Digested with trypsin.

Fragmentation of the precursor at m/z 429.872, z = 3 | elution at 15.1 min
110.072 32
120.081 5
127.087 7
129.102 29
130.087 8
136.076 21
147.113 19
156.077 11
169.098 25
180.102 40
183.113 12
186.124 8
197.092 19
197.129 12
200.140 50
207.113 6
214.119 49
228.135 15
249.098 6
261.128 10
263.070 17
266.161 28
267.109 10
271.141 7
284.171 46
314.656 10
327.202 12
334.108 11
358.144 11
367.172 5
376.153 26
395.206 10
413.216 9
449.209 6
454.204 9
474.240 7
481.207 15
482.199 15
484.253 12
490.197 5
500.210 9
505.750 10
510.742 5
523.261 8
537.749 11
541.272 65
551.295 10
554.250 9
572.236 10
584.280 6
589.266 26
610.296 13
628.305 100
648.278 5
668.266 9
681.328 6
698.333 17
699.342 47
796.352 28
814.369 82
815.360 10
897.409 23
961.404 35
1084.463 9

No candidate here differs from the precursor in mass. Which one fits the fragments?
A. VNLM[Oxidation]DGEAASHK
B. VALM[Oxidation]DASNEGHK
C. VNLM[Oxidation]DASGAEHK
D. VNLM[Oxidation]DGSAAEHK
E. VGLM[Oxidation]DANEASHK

C
A count of matched b and y ions gives 11 for A, 3 for B, 18 for C, 14 for D and 2 for E.

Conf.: 0.99
Fragment ions: 147.113 [y1], 284.171 [y2], 413.216 [y3], 207.113 [y3²⁺], 484.253 [y4], 541.272 [y5], 271.141 [y5²⁺], 628.305 [y6], 314.656 [y6²⁺], 699.342 [y7], 814.369 [y8], 961.404 [y9], 481.207 [y9²⁺], 537.749 [y10²⁺], 214.119 [b2], 327.202 [b3], 474.240 [b4], 589.266 [b5], 129.102 [y1-H2O], 130.087 [y1-NH3], 266.161 [y2-H2O], 395.206 [y3-H2O], 523.261 [y5-H2O], 610.296 [y6-H2O], 681.328 [y7-H2O], 796.352 [y8-H2O], 897.409 [y9-CH4SO], 449.209 [y9-CH4SO²⁺], 505.750 [y10-CH4SO²⁺], 197.092 [b2-NH3], 572.236 [b5-NH3], 186.124 [a2], 200.140 [int(NL-CO)], 228.135 [int(NL)], 249.098 [int(EH-H2O)], 261.128 [int(LM[Oxidation])], 263.070 [int(M[Oxidation]D)], 267.109 [int(EH)], 334.108 [int(M[Oxidation]DA)], 376.153 [int(LM[Oxidation]D)], 490.197 [int(NLM[Oxidation]D)], 110.072 [imm(H)]